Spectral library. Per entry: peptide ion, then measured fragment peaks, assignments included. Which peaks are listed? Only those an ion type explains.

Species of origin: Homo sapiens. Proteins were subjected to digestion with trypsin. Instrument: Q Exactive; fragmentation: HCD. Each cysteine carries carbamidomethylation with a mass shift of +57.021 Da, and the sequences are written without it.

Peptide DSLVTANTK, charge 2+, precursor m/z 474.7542
129.102  21% y1-H2O+
130.087  5% y1-NH3+
147.113  11% y1+
173.093  4% int(TA)
173.129  12% int(SL-CO)
175.072  43% a2+
185.056  11% b2-H2O+
185.165  25% int(LV-CO)
201.124  12% int(SL)
203.066  35% b2+
213.160  11% int(LV)
216.098  7% int(NT)
230.150  5% y2-H2O+
248.161  23% y2+
287.136  8% int(TAN)
298.140  62% b3-H2O+
316.150  21% b3+
344.194  5% y3-H2O+
345.179  9% y3-NH3+
362.204  18% y3+
388.183  5% int(TANT)
433.242  22% y4+
516.282  7% y5-H2O+
534.289  100% y5+
615.347  7% y6-H2O+
633.358  77% y6+
746.443  18% y7+
Confidence in the match: high

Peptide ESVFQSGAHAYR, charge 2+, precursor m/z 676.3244
101.071  15% Q immonium
102.055  14% a1+
110.071  16% H immonium
120.081  100% F immonium
136.076  13% Y immonium
175.119  30% y1+
187.108  22% int(SV)
189.087  12% a2+
199.071  47% b2-H2O+
217.082  33% b2+
276.134  25% int(FQ)
298.140  61% b3-H2O+
316.150  30% b3+
338.183  17% y2+
409.221  19% y3+
518.753  17% y9++
546.279  16% y4+
674.336  41% y6+
761.368  82% y7+
872.401  16% y8-NH3+
889.429  55% y8+
1036.497  43% y9+
Confidence in the match: high

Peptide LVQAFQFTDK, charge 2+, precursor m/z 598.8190
101.071  46% Q immonium
120.081  34% F immonium
129.102  22% y1-H2O+
130.086  9% y1-NH3+
147.113  18% y1+
172.108  8% int(QA-CO)
185.165  100% a2+
200.102  7% int(QA)
213.160  31% b2+
228.134  10% int(VQ)
262.140  12% y2+
276.134  14% int(FQ)
341.218  12% b3+
347.171  11% int(QAF)
363.186  13% y3+
483.738  12% y8-H2O++
484.232  8% y8-NH3++
510.256  18% y4+
621.289  8% y5-NH3+
638.315  9% y5+
785.383  21% y6+
856.420  29% y7+
966.461  4% y8-H2O+
967.453  21% y8-NH3+
984.476  25% y8+
Confidence in the match: high

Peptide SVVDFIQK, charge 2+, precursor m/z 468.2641
101.071  1% Q immonium
120.081  11% F immonium
129.102  4% y1-H2O+
130.086  2% y1-NH3+
147.113  3% y1+
159.112  100% a2+
187.107  25% b2+
215.102  4% int(VD)
233.164  2% int(FI-CO)
235.107  2% int(DF-CO)
242.149  3% int(IQ)
257.160  7% y2-H2O+
258.144  10% y2-NH3+
261.159  1% int(FI)
263.102  3% int(DF)
275.171  10% y2+
362.170  10% int(VDF)
376.186  2% int(DFI)
388.255  4% y3+
389.215  1% int(FIQ)
475.254  2% int(VDFI)
535.323  7% y4+
650.350  9% y5+
749.418  20% y6+
Confidence in the match: high